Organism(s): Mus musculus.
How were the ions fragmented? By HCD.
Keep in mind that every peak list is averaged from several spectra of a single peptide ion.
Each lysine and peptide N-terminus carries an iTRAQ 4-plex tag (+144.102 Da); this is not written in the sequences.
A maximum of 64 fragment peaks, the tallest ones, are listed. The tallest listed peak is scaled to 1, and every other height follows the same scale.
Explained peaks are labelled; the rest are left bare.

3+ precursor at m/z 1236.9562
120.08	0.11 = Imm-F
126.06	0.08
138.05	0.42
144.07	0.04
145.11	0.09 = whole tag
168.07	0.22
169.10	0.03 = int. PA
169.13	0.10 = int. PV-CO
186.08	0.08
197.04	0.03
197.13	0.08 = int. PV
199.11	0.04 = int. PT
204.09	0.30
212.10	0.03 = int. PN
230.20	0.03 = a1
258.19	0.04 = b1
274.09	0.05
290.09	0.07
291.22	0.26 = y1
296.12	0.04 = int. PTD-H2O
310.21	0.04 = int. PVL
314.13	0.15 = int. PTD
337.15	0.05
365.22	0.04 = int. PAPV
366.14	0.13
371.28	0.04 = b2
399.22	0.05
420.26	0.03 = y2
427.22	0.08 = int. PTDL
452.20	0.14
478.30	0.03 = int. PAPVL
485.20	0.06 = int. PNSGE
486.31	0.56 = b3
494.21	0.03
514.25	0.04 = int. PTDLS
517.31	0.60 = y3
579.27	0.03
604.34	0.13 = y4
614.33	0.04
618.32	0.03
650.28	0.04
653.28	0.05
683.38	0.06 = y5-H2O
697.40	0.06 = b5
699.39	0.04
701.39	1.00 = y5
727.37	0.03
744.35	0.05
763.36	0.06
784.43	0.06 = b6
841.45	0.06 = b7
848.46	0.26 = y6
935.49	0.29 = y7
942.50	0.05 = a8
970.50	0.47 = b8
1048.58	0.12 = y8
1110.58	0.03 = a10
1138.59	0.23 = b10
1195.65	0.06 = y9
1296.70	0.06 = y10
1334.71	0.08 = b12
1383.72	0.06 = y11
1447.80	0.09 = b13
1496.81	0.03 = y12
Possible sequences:
1) ILDPNSGEPAPVLSS[Phospho]PTPTDLSTFLSFPSPEK, toss-up, 60%
2) ILDPNSGEPAPVLSSPT[Phospho]PTDLSTFLSFPSPEK, long shot, 20%
3) ILDPNSGEPAPVLS[Phospho]SPTPTDLSTFLSFPSPEK, long shot, 10%
4) ILDPNSGEPAPVLSSPTPT[Phospho]DLSTFLSFPSPEK, long shot, 5%